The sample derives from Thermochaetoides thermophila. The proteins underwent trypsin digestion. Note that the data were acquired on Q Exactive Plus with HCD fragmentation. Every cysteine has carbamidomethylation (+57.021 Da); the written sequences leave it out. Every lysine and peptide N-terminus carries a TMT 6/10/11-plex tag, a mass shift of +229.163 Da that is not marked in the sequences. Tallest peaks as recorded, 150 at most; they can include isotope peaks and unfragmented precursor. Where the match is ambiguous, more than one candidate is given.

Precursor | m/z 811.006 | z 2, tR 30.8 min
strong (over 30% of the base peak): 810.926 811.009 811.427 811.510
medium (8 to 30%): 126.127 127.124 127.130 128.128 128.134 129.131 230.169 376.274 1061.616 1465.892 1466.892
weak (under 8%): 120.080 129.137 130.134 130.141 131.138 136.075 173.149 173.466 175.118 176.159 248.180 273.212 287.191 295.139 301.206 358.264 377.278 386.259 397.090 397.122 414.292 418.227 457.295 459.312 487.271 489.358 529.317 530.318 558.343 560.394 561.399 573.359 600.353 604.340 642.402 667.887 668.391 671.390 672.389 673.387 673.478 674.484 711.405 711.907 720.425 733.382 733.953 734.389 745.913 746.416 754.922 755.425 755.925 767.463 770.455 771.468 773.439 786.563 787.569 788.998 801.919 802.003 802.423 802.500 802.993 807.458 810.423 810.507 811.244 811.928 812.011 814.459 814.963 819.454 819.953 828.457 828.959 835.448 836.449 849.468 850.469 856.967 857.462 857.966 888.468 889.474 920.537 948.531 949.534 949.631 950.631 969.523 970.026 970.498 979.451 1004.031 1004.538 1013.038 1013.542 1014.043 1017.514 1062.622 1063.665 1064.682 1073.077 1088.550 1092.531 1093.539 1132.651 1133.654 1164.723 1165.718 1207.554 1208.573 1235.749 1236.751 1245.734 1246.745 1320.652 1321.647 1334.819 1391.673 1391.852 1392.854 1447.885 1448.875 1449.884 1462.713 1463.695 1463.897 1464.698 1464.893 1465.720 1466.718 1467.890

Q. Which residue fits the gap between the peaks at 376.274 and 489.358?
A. Here the gap is 113.084, a match for leucine or isoleucine (L/I) with its residue mass of 113.084.

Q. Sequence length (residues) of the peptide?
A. Its length is 11 residues.

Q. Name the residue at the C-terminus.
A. Lysine, i.e. K.

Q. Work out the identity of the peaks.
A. 376.274 = y1, 489.358 = y2, 560.394 = y3, 673.478 = y4, 786.563 = y5, 949.631 = y6, 1063.665 = y7, 1164.723 = y8, 1235.749 = y9, 1334.819 = y10, 287.191 = b1, 386.259 = b2, 457.295 = b3, 558.343 = b4, 672.389 = b5, 835.448 = b6, 948.531 = b7, 1061.616 = b8, 1132.651 = b9, 1245.734 = b10, 358.264 = a2, 807.458 = a6, 920.537 = a7, 802.003 = parent-H2O^2+, 802.500 = parent-NH3^2+, 811.009 = parent^2+, 136.075 = imm Y, 230.169 = tag ion, 126.127 = reporter ion, 127.124 = reporter ion, 127.130 = reporter ion, 128.128 = reporter ion, 128.134 = reporter ion, 129.131 = reporter ion, 129.137 = reporter ion, 130.134 = reporter ion, 130.141 = reporter ion, 131.138 = reporter ion, 377.278 = y1 isotope, 561.399 = y3 isotope, 673.387 = b5 isotope, 674.484 = y4 isotope, 787.569 = y5 isotope, 811.510 = parent^2+ isotope, 812.011 = parent^2+ 2nd isotope, 836.449 = b6 isotope, 949.534 = b7 isotope, 950.631 = y6 isotope, 1062.622 = b8 isotope, 1133.654 = b9 isotope, 1165.718 = y8 isotope, 1236.751 = y9 isotope, 1246.745 = b10 isotope

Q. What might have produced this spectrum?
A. GVATNYLLALK
Conf.: 0.99